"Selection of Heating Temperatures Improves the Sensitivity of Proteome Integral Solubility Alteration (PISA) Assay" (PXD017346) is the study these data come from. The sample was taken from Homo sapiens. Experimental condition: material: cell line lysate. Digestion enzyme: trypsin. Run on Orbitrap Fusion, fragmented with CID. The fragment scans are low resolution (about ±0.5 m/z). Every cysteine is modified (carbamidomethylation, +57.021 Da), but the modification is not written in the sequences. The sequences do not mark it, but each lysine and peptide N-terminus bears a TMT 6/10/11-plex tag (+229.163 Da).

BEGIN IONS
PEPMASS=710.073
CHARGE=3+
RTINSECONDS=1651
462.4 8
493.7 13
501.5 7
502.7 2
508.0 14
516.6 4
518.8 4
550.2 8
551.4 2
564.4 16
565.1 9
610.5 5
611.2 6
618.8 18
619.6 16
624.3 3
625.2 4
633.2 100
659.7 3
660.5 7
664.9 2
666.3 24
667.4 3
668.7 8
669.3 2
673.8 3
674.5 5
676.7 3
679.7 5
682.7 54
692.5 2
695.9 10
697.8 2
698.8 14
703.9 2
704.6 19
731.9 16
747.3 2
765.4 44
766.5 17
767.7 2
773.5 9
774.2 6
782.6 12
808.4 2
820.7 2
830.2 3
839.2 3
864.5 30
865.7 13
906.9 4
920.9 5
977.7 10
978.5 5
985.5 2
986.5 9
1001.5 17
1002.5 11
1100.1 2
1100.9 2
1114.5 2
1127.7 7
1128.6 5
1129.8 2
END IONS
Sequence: RQLLNCLHVVTLYNR
Certainty: confident, 99%
PTMs: only the fixed ones
Molecular formula: C91[13C]4H159N28[15N]O24S
Explained intensity: 60%
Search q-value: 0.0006
Source protein: Glycogen phosphorylase, brain form (PYGB, P11216)
Annotation:
y5 666.3
y6 765.4
y7 864.5
y8 1001.5
y9 1114.5
b6++ 508.0
b7 1127.7
b7++ 564.4
b8++ 633.2
b9++ 682.7
b10++ 731.9
b11++ 782.6
b14++ 977.7
b11-H2O++ 773.5
y5 M+1 667.4
y6 M+1 766.5
y8 M+1 1002.5
b7 M+1 1128.6